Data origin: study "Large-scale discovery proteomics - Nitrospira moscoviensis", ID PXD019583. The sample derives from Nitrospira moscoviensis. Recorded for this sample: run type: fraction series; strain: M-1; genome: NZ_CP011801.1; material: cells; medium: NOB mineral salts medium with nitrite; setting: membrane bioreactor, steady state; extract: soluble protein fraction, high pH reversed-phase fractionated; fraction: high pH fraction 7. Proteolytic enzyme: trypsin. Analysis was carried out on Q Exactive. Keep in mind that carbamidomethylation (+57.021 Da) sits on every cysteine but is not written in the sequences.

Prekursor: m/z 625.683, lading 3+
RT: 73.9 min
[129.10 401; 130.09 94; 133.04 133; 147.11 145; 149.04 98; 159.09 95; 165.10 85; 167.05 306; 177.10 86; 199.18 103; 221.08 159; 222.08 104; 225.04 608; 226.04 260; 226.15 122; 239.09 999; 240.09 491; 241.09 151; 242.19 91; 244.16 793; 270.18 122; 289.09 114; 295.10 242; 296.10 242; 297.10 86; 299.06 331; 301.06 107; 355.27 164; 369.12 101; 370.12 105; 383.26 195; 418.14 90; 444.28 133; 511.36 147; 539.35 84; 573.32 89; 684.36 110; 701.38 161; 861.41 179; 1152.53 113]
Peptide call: IKLIGVVSGFCQESLPK, probability 99%
Share of listed intensity explained: 38%; Bond coverage: 9 of 16; Order taken from the database: I1-K2, I4-V7, S8-F10, S14-L15
Marked peaks:
[129.10 401 [y1-H2O]; 130.09 94 [y1-NH3]; 133.04 133 [Imm-C(cam)]; 147.11 145 [y1]; 149.04 98 [?]; 159.09 95 [?]; 165.10 85 [?]; 167.05 306 [?]; 177.10 86 [?]; 199.18 103 [?]; 221.08 159 [?]; 222.08 104 [?]; 225.04 608 [?]; 226.04 260 [?]; 226.15 122 [y2-H2O]; 239.09 999 [?]; 240.09 491 [?]; 241.09 151 [?]; 242.19 91 [b2]; 244.16 793 [y2]; 270.18 122 [internal-IGV]; 289.09 114 [?]; 295.10 242 [?]; 296.10 242 [?]; 297.10 86 [?]; 299.06 331 [?]; 301.06 107 [?]; 355.27 164 [b3]; 369.12 101 [?]; 370.12 105 [?]; 383.26 195 [internal-LIGV]; 418.14 90 [internal-CQE]; 444.28 133 [y4]; 511.36 147 [?]; 539.35 84 [?]; 573.32 89 [y5]; 684.36 110 [y6-NH3]; 701.38 161 [y6]; 861.41 179 [y7]; 1152.53 113 [y10]]